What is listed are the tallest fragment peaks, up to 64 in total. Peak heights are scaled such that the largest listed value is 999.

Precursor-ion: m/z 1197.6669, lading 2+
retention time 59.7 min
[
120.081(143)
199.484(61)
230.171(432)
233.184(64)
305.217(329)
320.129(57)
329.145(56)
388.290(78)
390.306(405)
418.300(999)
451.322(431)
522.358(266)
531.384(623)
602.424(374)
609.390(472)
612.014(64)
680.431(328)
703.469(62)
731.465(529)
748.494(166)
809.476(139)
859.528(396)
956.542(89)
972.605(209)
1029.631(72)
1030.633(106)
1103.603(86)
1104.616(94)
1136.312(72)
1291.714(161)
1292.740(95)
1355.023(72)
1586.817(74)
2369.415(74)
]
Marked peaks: imm(F) (120.08) | tag ion (305.22) | internal AEQ (329.15) | a1 (390.31) | b1 (418.30) | y1 (451.32) | y2 (522.36) | b2 (531.38) | b3 (602.42) | y3 (609.39) | y4 (680.43) | a4 (703.47) | b4 (731.47) | y5 (809.48) | b5 (859.53) | y6 (956.54) | b6 (972.61) | b7 (1029.63) | y7 (1103.60) | b9 (1291.71)
Rank 1: (+304.21)-LLAEQLGFDFFEASAK(+304.21) (confidence 99%)
Modifications: a TMTpro tag on the N-terminus and a TMTpro tag on K16
Elemental formula: C100[13C]14H174N20[15N]4O31
Mass error: +2.7 ppm
Share of listed intensity explained: 80%
Cleavages seen: 14 of 15
Organism: Mus musculus
Measured neutral mass: 2393.319 Da

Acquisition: Taxon: Mus musculus. Sample conditions: material: medial prefrontal cortex. Digest: trypsin. Tandem mass spectra were obtained on Orbitrap Fusion Lumos.